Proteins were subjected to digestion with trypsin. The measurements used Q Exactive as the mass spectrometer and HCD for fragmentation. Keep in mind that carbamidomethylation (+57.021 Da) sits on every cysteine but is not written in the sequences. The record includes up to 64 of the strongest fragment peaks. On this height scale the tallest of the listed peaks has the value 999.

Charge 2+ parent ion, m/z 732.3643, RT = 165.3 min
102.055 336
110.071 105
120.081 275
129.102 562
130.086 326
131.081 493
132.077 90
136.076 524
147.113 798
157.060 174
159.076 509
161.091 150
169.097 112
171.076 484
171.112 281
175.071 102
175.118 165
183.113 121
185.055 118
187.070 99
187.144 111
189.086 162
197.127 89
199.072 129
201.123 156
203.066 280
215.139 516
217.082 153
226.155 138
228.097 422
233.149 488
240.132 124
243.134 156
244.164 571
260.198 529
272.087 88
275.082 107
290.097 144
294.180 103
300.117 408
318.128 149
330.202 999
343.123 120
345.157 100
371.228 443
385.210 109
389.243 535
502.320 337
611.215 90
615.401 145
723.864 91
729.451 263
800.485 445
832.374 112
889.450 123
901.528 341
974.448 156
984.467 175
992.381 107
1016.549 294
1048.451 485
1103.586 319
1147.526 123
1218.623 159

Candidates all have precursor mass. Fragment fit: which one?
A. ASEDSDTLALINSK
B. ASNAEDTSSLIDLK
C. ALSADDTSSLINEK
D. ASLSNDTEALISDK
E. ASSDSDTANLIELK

E, sequence ASSDSDTANLIELK. How many b and y ions does each candidate match? 2 for A, 3 for B, 1 for C, 2 for D and 12 for E.

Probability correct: 99%
Annotated peaks: imm. E = 102.06, y1-H2O+ = 129.10, y1-NH3+ = 130.09, a2+ = 131.08, y1+ = 147.11, b2+ = 159.08, b3-H2O+ = 228.10, y2+ = 260.20, int SSD-H2O = 272.09, int SSD = 290.10, b4-H2O+ = 343.12, y3-H2O+ = 371.23, y3+ = 389.24, y4+ = 502.32, y5+ = 615.40, p-NH3++ = 723.86, y6+ = 729.45, y7+ = 800.49, y8+ = 901.53, y9+ = 1016.55, y10+ = 1103.59, y11+ = 1218.62